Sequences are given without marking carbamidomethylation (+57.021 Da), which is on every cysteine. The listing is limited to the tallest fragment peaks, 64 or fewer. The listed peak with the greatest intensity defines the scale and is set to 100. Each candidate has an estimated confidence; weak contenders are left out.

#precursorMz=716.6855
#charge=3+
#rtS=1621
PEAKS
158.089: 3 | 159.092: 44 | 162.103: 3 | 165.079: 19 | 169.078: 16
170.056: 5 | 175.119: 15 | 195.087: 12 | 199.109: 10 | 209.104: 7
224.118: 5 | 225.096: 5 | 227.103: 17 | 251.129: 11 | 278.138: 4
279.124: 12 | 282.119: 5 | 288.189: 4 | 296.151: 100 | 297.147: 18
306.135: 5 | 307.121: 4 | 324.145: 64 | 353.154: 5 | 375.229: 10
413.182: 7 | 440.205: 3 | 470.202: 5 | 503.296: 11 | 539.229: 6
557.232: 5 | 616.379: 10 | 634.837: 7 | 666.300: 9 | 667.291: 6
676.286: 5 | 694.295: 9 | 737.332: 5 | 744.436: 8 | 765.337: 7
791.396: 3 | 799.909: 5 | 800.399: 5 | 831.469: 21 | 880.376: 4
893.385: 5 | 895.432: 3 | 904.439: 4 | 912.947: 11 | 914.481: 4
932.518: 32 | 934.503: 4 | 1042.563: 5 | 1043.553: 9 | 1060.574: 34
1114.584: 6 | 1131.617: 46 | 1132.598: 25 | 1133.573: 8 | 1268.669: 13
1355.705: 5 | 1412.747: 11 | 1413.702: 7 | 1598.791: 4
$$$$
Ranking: {"HWPEWGSHAQTSQIQSIR": "99%"}
Mods: none; Elemental formula: C95H138N30O28; Precursor error: +2.3 ppm; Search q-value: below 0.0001; Order not shown by the fragments: H1-W2, P3-E4, W5-G6, Q15-I17
Assigned peaks: 175.119 (y1); 503.296 (y4); 616.379 (y5); 744.436 (y6); 831.469 (y7); 932.518 (y8); 1060.574 (y9); 1131.617 (y10); 1268.669 (y11); 634.837 (y11^2+); 1355.705 (y12); 1598.791 (y14); 799.909 (y14^2+); 912.947 (y16^2+); 324.145 (b2); 880.376 (b7); 1042.563 (y9-H2O); 1043.553 (y9-NH3); 1114.584 (y10-NH3); 791.396 (y14-NH3^2+); 904.439 (y16-NH3^2+); 306.135 (b2-H2O); 694.295 (b12-NH3^2+); 296.151 (a2); 199.109 (int(PE-CO)); 209.104 (int(HA)); 227.103 (int(PE)); 282.119 (int(GSH)); 413.182 (int(WPE)); 470.202 (int(PEWG)); 557.232 (int(PEWGS)); 159.092 (W immonium)

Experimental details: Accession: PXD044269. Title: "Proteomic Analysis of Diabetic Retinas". The sample was taken from Mus musculus. Sample details: strain: C57BL/6J; material: retina; extract: global proteome (no glycan enrichment). The sample was digested using trypsin. Recorded on LTQ Orbitrap Velos.